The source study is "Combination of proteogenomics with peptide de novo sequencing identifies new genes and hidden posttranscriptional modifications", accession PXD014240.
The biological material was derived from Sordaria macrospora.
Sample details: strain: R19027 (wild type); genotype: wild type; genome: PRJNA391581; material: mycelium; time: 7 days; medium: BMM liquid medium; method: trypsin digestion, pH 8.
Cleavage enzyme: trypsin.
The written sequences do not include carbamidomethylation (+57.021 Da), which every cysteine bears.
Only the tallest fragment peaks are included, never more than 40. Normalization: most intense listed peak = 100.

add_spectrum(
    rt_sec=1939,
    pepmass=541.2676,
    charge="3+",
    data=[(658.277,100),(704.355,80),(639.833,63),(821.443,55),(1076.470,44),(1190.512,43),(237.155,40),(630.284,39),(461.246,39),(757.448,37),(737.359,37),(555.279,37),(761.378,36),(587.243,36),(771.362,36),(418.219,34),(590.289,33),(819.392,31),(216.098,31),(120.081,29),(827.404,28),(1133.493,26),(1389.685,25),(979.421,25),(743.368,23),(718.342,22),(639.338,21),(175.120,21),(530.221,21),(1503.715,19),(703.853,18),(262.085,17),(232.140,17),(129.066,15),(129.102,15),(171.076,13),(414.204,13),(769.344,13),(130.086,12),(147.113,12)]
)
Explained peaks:
120.081 imm F
175.120 y1+
216.098 b2+
461.246 y4+
590.289 y5+
639.338 y11++
703.853 y12++
737.359 y6+
769.344 b7-NH3+
819.392 y7-NH3+
1389.685 y12-NH3+
1503.715 y13-NH3+
Best candidate: TNEGVREVFENATR (high)
Modified residues: none
Chemical formula: C67H108N22O25
Calculated mass: 1620.7856 Da
Precursor error: -2.8 ppm
Intensity explained: 25%
Bond coverage: 6 of 13
Protein match: RHO1 protein (SMACR_06239, A0A8S8ZPP4)
Location: 164-177
Observed mass: 1620.781 Da
Residues the ladder does not order: T1-N2, G4-V8, N11-T13